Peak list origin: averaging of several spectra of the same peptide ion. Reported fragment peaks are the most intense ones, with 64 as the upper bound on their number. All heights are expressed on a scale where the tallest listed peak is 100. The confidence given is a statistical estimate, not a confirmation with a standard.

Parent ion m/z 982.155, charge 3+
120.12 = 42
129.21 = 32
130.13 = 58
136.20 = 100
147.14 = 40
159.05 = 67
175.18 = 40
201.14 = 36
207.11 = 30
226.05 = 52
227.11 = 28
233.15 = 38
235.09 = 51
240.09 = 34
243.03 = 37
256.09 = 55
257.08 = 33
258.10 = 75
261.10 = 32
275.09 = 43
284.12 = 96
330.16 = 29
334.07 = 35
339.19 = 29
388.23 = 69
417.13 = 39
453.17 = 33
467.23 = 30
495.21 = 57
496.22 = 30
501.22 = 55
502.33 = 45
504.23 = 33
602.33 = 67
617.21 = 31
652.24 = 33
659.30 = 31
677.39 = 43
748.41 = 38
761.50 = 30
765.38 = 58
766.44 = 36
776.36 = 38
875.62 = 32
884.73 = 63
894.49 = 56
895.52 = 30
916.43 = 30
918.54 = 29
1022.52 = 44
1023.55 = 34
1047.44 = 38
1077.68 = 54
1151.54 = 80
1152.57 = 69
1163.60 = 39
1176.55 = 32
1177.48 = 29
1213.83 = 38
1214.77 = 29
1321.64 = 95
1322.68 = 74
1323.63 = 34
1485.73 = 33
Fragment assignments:
y1: 147.14
y2: 275.09
y3: 388.23
y4: 501.22
y5: 602.33
y6: 765.38
y7: 894.49
y8: 1023.55
y9: 1152.57
y11: 1322.68
y12: 1485.73
y14++: 884.73
b2: 261.10
b6: 677.39
b6++: 339.19
b7: 776.36
b9: 918.54
b10: 1047.44
b11: 1176.55
b3-H2O: 330.16
b6-H2O: 659.30
a2: 233.15
imm F: 120.12
imm Y: 136.20
imm W: 159.05
y6 isotope: 766.44
y7 isotope: 895.52
b11 isotope: 1177.48
y11 isotope: 1323.63
ID: IFSSLEVAAEEPWYGIEQ[+0.9840]EYTLLQK (confidence 99%)
PTMs: deamidation on Q18
Monoisotopic mass: 2943.4430 Da
Share of listed intensity explained: 47%
Bonds covered: 17 of 24
Residues the ladder does not order: I1-F2, S3-E6, P12-W13, G15-I16

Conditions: Biological source: Zea mays. The fragments were produced by HCD. Low-resolution MS/MS; allow 0.5 m/z on fragment masses.